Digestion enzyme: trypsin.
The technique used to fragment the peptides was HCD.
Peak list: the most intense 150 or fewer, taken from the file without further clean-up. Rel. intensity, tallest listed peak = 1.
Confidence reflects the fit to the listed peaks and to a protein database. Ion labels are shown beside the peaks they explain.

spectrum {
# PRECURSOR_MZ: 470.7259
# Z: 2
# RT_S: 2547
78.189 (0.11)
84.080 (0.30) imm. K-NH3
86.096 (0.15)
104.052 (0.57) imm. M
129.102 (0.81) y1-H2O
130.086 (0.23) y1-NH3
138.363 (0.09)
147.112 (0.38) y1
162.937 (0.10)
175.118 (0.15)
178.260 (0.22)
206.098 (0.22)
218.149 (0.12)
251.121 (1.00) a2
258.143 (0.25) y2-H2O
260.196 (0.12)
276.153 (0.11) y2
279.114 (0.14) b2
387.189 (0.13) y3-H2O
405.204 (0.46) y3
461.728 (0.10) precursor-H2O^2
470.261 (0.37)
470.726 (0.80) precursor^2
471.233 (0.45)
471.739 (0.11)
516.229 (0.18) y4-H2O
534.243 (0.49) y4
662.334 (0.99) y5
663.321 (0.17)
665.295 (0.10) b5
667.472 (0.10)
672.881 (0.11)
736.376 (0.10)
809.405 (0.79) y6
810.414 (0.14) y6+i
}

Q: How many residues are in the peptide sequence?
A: Residue count: 7.

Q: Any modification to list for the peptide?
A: Nope.

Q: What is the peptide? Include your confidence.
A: MFKEEEK - firm